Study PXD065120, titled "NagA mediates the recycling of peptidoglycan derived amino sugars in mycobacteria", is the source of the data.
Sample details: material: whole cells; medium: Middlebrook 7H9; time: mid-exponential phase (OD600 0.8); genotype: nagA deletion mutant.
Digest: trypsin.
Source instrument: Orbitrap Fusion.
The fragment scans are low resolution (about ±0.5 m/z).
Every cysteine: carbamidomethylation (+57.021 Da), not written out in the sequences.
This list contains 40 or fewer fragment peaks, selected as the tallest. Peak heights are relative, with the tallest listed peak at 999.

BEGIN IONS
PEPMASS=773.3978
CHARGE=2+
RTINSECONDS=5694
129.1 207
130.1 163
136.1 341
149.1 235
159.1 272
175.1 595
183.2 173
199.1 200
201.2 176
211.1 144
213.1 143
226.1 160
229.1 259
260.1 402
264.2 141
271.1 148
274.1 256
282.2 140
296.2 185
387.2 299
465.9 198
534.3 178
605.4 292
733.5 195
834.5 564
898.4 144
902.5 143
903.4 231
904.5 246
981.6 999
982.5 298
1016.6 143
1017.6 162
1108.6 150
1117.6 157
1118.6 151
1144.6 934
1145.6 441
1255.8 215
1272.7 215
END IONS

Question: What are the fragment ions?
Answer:
y1: 175.1
y3: 387.2
y4: 534.3
y5: 605.4
y6: 733.5
y7: 834.5
y8: 981.6
y9: 1144.6
y10: 1272.7
b3: 274.1
y2-NH3: 271.1
Imm-Y: 136.1
y8 13C: 982.5
y9 13C: 1145.6

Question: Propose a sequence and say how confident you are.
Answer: AAMQYFTQAFVLR (high, 99%)

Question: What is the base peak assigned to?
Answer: m/z 981.6: y8, the last 8 residues (FTQAFVLR), charge 1+.

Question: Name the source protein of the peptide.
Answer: Catalase (MSMEI_6052, I7FUD1), residues 38 to 50.

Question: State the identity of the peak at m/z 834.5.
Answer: The annotation at m/z 834.5 is y7, which stands for the last 7 residues (TQAFVLR), charge 1+.